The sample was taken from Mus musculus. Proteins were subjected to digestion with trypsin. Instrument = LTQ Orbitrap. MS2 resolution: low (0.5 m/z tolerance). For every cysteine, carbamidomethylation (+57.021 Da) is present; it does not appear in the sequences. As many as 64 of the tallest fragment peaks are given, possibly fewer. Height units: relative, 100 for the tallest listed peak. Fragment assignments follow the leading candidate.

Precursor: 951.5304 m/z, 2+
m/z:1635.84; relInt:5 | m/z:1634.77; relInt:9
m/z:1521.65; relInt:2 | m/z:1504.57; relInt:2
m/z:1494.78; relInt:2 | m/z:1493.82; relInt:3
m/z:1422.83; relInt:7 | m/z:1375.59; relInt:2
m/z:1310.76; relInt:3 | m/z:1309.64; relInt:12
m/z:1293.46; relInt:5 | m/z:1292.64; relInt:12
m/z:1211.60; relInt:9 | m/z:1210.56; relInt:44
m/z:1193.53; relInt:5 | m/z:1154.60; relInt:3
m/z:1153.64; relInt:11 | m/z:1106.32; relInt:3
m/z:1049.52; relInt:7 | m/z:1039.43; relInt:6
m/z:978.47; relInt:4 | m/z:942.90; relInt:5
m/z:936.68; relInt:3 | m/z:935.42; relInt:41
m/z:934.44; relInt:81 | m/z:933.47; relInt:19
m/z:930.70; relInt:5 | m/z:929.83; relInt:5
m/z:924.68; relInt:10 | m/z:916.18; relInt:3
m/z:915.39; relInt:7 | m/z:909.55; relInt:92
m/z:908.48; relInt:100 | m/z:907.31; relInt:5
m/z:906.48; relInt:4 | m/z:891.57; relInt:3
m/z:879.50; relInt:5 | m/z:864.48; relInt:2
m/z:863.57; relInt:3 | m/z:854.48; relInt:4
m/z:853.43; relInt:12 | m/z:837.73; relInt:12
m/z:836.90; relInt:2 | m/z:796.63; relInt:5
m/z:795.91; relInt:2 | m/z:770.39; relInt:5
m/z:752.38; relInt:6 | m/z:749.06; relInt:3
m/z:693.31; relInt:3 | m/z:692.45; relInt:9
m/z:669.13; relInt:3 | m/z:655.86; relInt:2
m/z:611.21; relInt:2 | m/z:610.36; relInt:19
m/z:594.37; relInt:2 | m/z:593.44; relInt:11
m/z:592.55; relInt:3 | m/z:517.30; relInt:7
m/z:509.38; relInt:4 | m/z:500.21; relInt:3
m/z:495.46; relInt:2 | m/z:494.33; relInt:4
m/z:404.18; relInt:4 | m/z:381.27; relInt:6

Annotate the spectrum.
y4 = 509.38 | y5 +T = 610.36 | y7 +GW = 853.43 | y8 +A = 924.68 | y9 +D = 1039.43 | y10 +N = 1153.64 | y11 +G = 1210.56 | y12 +V = 1309.64 | y13 +L = 1422.83 | b6 = 593.44 | b7 +V = 692.45 | b9 +GN = 863.57 | b10 +D = 978.47 | b11 +A = 1049.52 | b13 +GW = 1292.64 | b15 +TQ = 1521.65 | b16 +I = 1634.77 | y8-18 = 906.48 | y11-17 = 1193.53 | b6 13C = 594.37 | y5 13C = 611.21 | b7 13C = 693.31 | y7 13C = 854.48 | b9 13C = 864.48 | y10 13C = 1154.60 | y11 13C = 1211.60 | b13 13C = 1293.46 | y12 13C = 1310.76 | b16 13C = 1635.84

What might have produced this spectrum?
  VPVIALVGNDAGWTQISR[Label:13C(6)] (confidence 99%)

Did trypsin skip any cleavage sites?
None were missed.

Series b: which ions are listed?
b6, b7, b9, b10, b11, b13, b15 and b16.

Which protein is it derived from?
2-hydroxyacyl-CoA lyase 2 (Ilvbl, Q8BU33), residues 539 to 556.